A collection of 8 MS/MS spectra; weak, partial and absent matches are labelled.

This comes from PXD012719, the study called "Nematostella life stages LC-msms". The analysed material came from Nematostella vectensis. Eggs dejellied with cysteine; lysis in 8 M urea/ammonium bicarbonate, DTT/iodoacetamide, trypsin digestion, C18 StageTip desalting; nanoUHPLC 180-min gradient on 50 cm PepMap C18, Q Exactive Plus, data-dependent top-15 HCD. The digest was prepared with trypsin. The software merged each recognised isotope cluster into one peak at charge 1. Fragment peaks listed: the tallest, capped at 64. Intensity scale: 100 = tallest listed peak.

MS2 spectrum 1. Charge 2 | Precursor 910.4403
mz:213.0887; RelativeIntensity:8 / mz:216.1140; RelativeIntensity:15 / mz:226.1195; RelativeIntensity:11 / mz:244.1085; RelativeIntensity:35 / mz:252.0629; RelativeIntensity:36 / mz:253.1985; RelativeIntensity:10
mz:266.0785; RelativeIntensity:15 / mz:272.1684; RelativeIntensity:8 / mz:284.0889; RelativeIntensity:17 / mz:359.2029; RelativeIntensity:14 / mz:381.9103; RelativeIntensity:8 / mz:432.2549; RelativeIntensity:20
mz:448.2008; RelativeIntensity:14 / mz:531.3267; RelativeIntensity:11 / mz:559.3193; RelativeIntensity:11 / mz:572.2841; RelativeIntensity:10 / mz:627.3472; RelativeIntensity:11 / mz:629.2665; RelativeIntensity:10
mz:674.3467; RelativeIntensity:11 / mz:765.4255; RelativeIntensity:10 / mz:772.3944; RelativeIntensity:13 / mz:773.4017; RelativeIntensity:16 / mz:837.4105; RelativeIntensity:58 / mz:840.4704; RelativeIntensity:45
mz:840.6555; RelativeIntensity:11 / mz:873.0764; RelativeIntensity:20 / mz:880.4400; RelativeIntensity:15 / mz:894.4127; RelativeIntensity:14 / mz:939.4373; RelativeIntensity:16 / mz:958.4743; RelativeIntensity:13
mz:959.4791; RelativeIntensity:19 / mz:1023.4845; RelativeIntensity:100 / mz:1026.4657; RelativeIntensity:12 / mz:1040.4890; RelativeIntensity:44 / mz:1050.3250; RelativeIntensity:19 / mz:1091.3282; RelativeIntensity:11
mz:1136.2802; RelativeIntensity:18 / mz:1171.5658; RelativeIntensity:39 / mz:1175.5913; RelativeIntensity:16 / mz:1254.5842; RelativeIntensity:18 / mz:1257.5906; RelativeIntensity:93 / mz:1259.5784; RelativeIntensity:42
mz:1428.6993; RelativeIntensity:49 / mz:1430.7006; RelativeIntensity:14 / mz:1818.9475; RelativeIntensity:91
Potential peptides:
#1 GWFGLSFWYDTVSPR as its M+2 isotope (confidence 99%)
Bond coverage: 9 of 14; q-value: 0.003; Protein match: SUN domain-containing protein (NEMVEDRAFT_v1g108621, A7S8D4); Position in protein: 52-66
Identified fragments: y2 = 272.1684, y3 = 359.2029, y5 = 559.3193, y6 = 674.3467, y7 = 837.4105, y8 = 1023.4845, y10 = 1257.5906, b2 = 244.1085, b4 = 448.2008, a2 = 216.1140

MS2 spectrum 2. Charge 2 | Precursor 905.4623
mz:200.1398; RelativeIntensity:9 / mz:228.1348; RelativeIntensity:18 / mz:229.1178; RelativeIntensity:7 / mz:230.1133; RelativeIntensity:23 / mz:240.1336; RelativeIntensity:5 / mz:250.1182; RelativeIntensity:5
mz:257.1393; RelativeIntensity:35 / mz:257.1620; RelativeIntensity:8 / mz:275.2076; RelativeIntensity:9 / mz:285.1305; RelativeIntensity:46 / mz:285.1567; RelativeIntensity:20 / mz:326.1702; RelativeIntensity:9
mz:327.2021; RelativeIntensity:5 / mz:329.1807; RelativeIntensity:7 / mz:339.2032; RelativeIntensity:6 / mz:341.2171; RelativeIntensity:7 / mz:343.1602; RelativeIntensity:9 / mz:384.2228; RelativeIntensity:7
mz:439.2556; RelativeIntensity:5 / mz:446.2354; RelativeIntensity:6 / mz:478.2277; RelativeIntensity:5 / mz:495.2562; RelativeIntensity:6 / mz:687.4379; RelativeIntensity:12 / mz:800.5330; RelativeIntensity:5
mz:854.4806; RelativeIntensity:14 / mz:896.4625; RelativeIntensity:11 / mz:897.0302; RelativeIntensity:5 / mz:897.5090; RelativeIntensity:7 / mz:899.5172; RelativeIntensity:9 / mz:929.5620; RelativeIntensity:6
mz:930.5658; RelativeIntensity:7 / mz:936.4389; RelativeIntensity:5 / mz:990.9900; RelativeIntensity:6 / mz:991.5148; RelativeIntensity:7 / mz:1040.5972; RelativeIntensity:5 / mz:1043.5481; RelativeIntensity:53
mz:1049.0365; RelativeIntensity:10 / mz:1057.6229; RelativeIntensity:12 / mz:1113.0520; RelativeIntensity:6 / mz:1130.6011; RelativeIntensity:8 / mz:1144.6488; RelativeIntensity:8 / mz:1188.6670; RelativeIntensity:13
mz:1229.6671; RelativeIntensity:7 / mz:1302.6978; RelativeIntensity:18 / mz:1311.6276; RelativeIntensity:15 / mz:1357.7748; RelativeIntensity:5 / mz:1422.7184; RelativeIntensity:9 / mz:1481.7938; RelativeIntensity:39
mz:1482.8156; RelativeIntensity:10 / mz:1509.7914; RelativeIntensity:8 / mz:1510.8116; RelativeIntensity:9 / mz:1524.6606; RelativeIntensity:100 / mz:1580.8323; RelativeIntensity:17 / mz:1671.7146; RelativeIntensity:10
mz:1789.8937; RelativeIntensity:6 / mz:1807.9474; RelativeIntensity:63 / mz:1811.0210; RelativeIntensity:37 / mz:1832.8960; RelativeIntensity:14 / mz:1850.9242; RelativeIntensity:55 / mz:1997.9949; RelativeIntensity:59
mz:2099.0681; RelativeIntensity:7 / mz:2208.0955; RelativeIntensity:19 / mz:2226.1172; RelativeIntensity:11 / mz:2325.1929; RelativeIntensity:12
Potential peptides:
#1 IDNYNMQELGELIKK as its M+2 isotope (confidence 40%)
#2 IDN(+0.98)YNMQELGELIKK as its M+1 isotope (confidence 35%)
#3 IDNYN(+0.98)MQELGELIKK as its M+1 isotope (confidence 15%)
The 1 Da shift has two readings: isotope or deamidation.
Protein match: Glycine--tRNA ligase (NEMVEDRAFT_v1g162025, A7RRU7); Position in protein: 192-206
Identified fragments (best match): y2 = 275.2076, y6 = 687.4379, y8 = 929.5620, y9 = 1057.6229, y10 = 1188.6670, y11 = 1302.6978, b2 = 229.1178, b3 = 343.1602, y9-NH3 = 1040.5972, y8 iso1 = 930.5658

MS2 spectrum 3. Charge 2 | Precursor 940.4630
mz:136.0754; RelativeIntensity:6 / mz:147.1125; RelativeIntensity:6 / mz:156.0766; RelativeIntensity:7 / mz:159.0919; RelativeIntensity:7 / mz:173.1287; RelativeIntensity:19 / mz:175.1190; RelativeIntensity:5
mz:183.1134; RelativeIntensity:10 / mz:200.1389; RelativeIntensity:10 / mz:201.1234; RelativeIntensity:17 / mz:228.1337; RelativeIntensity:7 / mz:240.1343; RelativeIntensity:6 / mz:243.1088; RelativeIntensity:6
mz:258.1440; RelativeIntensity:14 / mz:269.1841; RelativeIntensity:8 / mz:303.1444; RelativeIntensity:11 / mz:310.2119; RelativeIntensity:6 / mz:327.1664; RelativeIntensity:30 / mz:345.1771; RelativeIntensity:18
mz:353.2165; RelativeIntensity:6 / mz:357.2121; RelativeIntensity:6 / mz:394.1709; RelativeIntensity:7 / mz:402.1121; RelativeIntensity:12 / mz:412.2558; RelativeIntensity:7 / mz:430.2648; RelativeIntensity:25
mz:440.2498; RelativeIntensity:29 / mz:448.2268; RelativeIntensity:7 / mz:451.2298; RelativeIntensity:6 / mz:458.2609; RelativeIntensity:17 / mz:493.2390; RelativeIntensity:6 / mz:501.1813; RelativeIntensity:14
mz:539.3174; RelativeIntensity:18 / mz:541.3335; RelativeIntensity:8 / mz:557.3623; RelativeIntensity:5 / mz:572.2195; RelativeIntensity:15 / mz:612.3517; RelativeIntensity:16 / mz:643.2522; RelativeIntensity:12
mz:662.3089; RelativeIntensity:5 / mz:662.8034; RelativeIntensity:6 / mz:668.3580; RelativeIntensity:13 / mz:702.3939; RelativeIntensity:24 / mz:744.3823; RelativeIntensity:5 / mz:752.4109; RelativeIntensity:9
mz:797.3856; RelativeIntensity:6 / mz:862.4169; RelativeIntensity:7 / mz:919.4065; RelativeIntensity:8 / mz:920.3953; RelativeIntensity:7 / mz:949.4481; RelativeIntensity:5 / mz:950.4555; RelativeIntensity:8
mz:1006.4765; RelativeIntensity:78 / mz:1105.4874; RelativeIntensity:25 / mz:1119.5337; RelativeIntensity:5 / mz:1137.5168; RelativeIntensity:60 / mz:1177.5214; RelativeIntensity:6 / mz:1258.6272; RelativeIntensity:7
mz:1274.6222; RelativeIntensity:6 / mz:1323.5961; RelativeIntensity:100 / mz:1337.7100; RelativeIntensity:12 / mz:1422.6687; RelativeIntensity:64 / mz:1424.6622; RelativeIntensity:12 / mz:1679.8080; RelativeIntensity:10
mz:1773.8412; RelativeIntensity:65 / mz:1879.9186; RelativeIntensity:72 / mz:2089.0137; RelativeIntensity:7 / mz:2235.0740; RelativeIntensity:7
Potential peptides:
#1 SLSGIVWMGSC(+57.02)PSGWKK (confidence 90%)
#2 SLGSIVWMGSC(+57.02)PSGWKK (confidence 5%)
The peaks leave doubt about the order of one residue pair.
Bond coverage: 10 of 16; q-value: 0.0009
Identified fragments (best match): y1 = 147.1125, y6 = 702.3939, y7 = 862.4169, y8 = 949.4481, y9 = 1006.4765, y10 = 1137.5168, y11 = 1323.5961, y11^2 = 662.3089, y12 = 1422.6687, y15 = 1679.8080, b2 = 201.1234, b4 = 345.1771, b5 = 458.2609, b2-H2O = 183.1134, b4-H2O = 327.1664, b5-H2O = 440.2498, b6-H2O = 539.3174, a2 = 173.1287, a5 = 430.2648, precursor = 1879.9186, internal LSG-H2O = 240.1343, internal LSG = 258.1440, internal SGIV = 357.2121, immonium W = 159.0919

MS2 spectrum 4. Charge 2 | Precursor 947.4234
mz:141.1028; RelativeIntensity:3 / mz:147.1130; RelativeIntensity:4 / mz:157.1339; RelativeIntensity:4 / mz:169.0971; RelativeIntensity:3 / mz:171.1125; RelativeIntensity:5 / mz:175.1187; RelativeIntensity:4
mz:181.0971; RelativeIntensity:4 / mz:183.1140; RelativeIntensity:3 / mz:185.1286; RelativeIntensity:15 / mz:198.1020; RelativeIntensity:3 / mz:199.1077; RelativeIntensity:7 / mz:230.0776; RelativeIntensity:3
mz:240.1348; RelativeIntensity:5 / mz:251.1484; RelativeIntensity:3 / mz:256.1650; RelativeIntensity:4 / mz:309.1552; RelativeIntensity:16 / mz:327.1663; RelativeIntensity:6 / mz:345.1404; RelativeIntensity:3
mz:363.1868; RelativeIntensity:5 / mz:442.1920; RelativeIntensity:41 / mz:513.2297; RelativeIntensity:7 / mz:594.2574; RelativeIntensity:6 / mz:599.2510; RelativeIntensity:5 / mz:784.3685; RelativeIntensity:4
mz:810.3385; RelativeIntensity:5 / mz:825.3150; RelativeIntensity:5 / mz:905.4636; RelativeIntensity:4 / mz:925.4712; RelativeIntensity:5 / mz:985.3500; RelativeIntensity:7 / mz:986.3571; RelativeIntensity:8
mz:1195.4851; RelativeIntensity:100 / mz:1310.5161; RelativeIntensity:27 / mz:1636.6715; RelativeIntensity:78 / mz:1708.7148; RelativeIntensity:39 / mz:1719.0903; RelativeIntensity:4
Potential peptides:
#1 ALAPTQDPIC(+57.02)C(+57.02)AC(+57.02)ASEK as its M+2 isotope (confidence 99%)
Bond coverage: 9 of 16; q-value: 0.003; Protein match: WD repeat-containing protein 35 (NEMVEDRAFT_v1g200609, A7RQI9); Position in protein: 488-504
Identified fragments: y1 = 147.1130, y3 = 363.1868, y5 = 594.2574, y7 = 825.3150, y8 = 985.3500, y10 = 1195.4851, y11 = 1310.5161, y14 = 1636.6715, b2 = 185.1286, b3 = 256.1650, y14-NH3^2 = 810.3385, a2 = 157.1339, internal AP-CO = 141.1028, internal AP = 169.0971, internal PT-CO = 171.1125, internal PT-H2O = 181.0971, internal PT = 199.1077, internal PTQ-H2O = 309.1552, internal PTQ = 327.1663, internal TQD = 345.1404, internal PTQD = 442.1920, y8 iso1 = 986.3571

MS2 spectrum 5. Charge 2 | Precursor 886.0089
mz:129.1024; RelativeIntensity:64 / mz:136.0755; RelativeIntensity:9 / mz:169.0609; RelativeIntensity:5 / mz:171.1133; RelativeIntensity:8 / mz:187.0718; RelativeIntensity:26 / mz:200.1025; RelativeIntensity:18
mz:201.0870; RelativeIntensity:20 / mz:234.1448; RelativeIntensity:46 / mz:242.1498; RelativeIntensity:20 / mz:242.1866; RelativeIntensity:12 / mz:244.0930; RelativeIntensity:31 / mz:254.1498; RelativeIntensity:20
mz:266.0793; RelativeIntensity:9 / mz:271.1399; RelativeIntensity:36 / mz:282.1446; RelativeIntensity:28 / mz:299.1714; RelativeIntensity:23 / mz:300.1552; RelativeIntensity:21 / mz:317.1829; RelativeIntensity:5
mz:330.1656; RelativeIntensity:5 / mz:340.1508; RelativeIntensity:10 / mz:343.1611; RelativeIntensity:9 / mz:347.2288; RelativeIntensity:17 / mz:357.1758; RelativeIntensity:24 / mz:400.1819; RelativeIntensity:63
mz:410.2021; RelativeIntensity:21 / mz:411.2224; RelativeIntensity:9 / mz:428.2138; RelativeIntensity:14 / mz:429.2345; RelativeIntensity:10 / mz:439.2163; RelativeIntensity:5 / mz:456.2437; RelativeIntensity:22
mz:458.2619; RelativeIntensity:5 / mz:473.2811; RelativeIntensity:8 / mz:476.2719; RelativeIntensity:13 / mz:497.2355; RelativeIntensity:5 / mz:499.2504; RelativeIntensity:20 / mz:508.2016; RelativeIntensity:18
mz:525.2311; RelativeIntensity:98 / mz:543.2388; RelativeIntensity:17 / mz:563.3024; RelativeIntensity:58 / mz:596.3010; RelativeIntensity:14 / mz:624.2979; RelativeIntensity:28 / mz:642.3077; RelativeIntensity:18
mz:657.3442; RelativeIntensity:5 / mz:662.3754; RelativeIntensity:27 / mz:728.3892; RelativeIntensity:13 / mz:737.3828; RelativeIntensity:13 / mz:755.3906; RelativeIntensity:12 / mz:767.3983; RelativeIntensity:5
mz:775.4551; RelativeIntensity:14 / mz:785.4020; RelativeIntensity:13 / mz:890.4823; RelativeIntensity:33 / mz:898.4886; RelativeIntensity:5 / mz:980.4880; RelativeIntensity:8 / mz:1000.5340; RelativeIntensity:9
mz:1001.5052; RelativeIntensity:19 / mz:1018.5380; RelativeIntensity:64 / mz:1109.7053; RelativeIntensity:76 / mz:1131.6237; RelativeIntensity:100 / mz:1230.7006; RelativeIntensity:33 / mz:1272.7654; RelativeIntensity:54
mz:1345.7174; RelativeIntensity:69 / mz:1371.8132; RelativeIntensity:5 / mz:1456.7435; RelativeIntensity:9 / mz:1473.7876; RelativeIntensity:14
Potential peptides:
#1 (+43.01)-GVAEVYPTIIVLGALGR (confidence 40%)
Identified fragments: y5 = 473.2811, y11 = 1109.7053, y12 = 1272.7654, b2 = 200.1025, b3 = 271.1399, b4 = 400.1819, b5 = 499.2504, immonium Y = 136.0755

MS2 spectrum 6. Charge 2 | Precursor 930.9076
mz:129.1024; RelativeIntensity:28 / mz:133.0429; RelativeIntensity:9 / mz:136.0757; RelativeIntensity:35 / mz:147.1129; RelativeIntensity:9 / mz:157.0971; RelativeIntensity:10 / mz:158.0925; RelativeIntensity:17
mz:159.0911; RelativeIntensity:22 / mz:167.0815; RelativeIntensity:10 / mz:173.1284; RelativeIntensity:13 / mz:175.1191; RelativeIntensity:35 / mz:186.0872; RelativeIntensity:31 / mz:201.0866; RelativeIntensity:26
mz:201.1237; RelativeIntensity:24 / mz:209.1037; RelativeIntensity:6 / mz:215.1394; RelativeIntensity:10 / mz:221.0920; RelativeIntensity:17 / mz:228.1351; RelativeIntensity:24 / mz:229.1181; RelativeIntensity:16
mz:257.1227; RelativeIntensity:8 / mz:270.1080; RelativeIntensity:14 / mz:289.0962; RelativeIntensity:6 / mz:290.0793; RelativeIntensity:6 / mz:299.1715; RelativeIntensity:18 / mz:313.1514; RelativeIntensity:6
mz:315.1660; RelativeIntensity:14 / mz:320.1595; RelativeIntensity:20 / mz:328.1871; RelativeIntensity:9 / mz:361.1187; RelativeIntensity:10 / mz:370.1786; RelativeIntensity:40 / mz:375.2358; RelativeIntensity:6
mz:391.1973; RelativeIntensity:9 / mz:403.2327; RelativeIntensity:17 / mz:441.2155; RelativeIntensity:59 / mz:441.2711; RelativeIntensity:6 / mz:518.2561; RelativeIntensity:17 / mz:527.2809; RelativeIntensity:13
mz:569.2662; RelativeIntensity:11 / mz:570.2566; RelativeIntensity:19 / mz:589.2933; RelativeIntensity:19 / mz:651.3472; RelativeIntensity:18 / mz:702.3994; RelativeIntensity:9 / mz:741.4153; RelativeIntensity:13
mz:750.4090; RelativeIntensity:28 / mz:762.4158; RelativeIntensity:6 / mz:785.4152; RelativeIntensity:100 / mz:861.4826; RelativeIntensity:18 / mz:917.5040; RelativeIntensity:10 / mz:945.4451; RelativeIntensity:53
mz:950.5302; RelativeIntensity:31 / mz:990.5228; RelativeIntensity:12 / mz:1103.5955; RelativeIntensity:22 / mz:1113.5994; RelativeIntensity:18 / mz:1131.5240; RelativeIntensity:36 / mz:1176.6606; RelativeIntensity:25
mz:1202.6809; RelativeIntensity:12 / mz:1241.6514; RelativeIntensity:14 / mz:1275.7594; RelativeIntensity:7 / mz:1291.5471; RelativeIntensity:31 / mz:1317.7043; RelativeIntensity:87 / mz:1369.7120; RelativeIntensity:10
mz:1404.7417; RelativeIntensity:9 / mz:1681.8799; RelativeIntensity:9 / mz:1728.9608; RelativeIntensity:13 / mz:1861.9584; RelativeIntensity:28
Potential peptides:
#1 C(+39.99)LIAEC(+57.02)WC(+57.02)PVADLDR (confidence 70%)
Identified fragments: y1 = 175.1191, y3 = 403.2327, y4 = 518.2561, y5 = 589.2933, y7 = 785.4152, y8 = 945.4451, y9 = 1131.5240, y10 = 1291.5471, b3 = 370.1786, b4 = 441.2155, b5 = 570.2566, y1-NH3 = 158.0925, internal AEC(+57.02) = 361.1187, immonium C(cam) = 133.0429, immonium W = 159.0911

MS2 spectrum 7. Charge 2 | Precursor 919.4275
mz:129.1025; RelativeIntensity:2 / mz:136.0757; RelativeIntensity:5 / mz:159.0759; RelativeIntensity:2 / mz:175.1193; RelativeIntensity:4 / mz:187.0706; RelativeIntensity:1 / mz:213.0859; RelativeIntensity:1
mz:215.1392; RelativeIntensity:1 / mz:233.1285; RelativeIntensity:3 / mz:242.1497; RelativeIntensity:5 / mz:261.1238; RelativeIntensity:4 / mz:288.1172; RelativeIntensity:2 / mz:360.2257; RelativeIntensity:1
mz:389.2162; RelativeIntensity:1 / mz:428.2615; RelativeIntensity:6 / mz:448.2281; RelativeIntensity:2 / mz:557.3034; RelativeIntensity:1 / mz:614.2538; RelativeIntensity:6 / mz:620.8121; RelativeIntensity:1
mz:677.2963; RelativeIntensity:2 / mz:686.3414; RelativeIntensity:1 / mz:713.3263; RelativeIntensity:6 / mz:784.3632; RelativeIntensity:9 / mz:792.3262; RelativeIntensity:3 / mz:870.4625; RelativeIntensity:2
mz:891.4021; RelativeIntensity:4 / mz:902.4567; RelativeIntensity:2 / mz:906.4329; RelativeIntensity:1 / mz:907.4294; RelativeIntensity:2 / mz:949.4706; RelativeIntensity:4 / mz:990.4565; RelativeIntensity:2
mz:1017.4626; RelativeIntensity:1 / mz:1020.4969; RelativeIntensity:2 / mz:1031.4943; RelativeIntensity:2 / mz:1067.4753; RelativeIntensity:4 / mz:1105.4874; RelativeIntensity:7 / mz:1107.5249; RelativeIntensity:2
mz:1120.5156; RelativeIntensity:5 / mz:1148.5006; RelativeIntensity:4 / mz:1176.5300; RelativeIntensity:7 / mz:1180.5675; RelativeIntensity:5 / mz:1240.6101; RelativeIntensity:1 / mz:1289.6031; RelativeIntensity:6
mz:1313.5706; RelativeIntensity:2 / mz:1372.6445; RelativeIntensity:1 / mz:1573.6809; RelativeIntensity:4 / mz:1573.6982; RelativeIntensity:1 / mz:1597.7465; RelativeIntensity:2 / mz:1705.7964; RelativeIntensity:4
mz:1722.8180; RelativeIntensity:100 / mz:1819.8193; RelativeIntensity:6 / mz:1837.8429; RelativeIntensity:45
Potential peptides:
#1 TGELM(+15.99)LADVVDNDSWR as its M+1 isotope (confidence 90%)
Bond coverage: 11 of 15; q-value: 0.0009; Protein match: PurE domain-containing protein (NEMVEDRAFT_v1g142804, A7T273); Position in protein: 198-213
Identified fragments: y1 = 175.1193, y3 = 448.2281, y5 = 677.2963, y6 = 792.3262, y7 = 891.4021, y8 = 990.4565, y9 = 1105.4874, y10 = 1176.5300, y11 = 1289.6031, b2 = 159.0759, b3 = 288.1172, y12-CH4SO = 1372.6445

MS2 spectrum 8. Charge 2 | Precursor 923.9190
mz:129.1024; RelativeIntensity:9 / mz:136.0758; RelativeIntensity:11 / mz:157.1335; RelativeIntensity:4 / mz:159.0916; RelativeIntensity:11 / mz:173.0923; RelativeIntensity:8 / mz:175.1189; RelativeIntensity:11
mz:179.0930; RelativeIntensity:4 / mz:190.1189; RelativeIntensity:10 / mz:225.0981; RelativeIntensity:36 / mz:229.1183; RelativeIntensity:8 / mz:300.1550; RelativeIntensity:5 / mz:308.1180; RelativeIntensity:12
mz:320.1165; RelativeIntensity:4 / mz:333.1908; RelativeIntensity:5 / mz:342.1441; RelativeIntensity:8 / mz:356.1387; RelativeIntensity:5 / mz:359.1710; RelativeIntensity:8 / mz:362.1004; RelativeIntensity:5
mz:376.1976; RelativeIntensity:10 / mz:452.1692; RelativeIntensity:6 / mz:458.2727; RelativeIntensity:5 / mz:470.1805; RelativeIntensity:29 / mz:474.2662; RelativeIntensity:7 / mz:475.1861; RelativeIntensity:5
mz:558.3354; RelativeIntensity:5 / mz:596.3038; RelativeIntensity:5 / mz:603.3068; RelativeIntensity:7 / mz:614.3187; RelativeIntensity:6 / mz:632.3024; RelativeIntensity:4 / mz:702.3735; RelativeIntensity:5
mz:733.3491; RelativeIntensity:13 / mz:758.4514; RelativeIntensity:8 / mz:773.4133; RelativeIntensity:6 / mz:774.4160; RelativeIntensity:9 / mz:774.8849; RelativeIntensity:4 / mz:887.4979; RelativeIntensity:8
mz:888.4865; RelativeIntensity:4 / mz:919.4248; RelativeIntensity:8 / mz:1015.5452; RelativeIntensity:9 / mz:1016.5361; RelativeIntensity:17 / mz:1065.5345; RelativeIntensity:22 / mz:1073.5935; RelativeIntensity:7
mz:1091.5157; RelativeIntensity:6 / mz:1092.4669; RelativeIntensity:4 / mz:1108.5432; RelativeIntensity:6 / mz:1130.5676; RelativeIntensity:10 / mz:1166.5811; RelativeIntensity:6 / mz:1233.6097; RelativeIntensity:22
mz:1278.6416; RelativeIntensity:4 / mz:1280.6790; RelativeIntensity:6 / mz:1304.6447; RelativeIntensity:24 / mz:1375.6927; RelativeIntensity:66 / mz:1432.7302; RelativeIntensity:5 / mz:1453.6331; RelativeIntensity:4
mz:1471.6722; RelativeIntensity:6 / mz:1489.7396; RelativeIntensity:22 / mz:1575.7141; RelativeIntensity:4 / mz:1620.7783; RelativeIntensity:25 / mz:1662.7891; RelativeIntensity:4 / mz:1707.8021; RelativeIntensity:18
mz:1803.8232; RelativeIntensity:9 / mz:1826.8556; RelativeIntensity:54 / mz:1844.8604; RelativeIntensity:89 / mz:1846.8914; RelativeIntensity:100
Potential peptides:
#1 IDMDYTPDKQYTWK(+43.01) (confidence 40%)
Identified fragments: y1 = 190.1189, y2 = 376.1976, y8 = 1108.5432, b2 = 229.1183, b4 = 475.1861, y1-NH3 = 173.0923, y2-NH3 = 359.1710, y8-NH3 = 1091.5157, b12-H2O = 1453.6331, immonium Y = 136.0758, immonium W = 159.0916